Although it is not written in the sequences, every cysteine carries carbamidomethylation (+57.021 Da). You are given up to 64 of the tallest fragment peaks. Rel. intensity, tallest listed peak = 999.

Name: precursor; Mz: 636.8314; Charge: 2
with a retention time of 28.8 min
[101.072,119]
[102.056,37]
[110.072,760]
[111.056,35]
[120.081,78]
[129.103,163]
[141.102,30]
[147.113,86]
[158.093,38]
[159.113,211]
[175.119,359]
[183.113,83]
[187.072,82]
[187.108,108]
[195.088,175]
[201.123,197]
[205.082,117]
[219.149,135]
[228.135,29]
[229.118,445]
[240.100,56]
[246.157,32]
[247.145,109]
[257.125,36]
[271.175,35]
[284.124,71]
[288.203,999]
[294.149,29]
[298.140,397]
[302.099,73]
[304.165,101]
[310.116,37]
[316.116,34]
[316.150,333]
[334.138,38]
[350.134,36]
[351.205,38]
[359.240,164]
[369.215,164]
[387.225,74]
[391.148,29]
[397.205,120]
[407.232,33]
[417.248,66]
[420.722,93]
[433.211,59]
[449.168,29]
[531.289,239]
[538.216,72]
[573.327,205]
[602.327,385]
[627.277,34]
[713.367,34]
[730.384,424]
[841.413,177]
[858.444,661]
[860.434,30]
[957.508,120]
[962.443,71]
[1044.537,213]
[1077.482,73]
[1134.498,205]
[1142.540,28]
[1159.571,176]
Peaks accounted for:
175.12	y1
288.20	y2
417.25	y3
531.29	y4
602.33	y5
730.38	y6
858.44	y7
957.51	y8
1044.54	y9
1159.57	y10
229.12	b2
316.15	b3
158.09	y1-NH3
271.18	y2-NH3
841.41	y7-NH3
420.72	y7-H2O 2+
1142.54	y10-NH3
298.14	b3-H2O
397.21	b4-H2O
201.12	a2
159.11	int. SV-CO
187.11	int. SV
228.14	int. VQ
257.13	int. QQ
101.07	Q immonium
102.06	E immonium
Rank 1: IDSVQQANELR, secure
Mods: none
Calculated mass: 1271.6470 Da
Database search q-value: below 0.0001
Order taken from the database: none

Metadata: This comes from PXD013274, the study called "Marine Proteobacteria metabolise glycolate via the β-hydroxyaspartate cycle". The specimen is from Paracoccus denitrificans PD1222. Recorded for this sample: strain: PD1222; material: cells; time: mid-exponential phase; extract: SDS lysate, tryptic peptides (SP3). The proteins underwent trypsin digestion. Instrument = Q Exactive.